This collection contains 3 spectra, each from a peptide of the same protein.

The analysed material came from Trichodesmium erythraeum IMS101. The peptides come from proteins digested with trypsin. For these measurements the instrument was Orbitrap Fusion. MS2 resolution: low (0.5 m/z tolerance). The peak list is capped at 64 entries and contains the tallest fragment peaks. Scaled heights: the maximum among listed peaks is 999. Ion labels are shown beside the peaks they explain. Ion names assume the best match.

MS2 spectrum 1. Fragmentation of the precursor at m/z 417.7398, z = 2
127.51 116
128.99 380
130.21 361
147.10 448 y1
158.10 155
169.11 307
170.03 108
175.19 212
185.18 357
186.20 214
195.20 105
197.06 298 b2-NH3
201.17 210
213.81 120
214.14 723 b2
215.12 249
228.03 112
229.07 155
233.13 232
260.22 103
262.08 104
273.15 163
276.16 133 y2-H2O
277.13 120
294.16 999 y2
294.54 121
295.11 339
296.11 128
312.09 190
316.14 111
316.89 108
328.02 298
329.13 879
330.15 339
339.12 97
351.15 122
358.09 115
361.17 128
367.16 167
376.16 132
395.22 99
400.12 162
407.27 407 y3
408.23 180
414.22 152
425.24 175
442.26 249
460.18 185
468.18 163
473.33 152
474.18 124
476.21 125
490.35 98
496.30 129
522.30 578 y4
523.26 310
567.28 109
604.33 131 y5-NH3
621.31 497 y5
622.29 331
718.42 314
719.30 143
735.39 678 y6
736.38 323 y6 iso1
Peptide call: VNVDIFK, probability 99%

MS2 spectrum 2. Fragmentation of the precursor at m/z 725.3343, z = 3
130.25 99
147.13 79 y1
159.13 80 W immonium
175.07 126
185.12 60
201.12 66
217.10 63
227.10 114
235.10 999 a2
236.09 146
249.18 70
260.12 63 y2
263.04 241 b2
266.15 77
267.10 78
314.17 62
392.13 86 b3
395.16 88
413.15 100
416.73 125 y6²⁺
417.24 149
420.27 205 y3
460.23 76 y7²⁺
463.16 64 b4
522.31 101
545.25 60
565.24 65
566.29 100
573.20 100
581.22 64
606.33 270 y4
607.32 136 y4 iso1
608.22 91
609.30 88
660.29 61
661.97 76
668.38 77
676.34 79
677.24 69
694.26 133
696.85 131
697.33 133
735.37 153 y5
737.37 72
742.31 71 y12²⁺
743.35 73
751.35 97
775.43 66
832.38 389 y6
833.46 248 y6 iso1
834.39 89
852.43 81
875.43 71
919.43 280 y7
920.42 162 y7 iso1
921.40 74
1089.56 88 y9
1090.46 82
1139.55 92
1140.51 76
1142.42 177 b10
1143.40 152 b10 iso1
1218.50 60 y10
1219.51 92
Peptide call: DFEAVEHQEGISPEWC[+57.0215]LK, probability 99%

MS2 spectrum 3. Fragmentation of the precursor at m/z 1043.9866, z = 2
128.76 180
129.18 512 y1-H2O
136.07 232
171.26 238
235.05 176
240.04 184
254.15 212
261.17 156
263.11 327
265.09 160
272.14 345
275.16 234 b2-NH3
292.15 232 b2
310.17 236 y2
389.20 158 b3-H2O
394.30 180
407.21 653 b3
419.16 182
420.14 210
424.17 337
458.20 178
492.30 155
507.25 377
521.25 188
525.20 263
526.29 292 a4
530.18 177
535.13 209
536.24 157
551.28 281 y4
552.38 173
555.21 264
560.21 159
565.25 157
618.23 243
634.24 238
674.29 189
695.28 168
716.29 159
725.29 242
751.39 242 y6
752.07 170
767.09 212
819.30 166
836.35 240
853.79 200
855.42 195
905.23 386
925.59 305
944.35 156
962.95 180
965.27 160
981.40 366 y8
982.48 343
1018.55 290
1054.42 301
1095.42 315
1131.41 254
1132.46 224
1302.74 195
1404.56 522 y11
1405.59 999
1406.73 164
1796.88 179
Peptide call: YKDFEPYYTEAEQLYK, probability 99%

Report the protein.
Glucose-methanol-choline oxidoreductase (Tery_0275, Q119R7).

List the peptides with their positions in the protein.
VNVDIFK (50-56), DFEAVEHQEGISPEWCLK (100-117), YKDFEPYYTEAEQLYK (118-133).

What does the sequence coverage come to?
41 of 506 residues; coverage 8%.